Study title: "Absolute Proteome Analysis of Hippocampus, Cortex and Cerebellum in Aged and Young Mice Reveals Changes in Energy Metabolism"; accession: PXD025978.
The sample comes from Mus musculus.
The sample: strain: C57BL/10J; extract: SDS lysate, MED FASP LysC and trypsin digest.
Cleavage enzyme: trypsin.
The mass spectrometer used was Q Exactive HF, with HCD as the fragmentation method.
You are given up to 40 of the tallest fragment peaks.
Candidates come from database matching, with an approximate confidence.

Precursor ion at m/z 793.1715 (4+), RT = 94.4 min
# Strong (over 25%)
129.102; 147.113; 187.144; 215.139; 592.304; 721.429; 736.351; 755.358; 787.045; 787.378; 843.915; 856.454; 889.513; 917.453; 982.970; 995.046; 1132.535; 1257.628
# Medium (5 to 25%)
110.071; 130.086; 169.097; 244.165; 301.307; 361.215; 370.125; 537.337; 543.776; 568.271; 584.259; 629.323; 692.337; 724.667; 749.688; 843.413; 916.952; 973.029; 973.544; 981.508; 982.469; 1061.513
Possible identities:
  EEELTLVVVPRPEGVGTESSTAPAPSPPVPK (60%)
Peaks accounted for: 147.113: y1 | 244.165: y2 | 537.337: y5 | 721.429: y7 | 361.215: y7²⁺ | 889.513: y9 | 129.102: y1-H2O | 130.086: y1-NH3 | 370.125: b3-H2O | 584.259: b5-H2O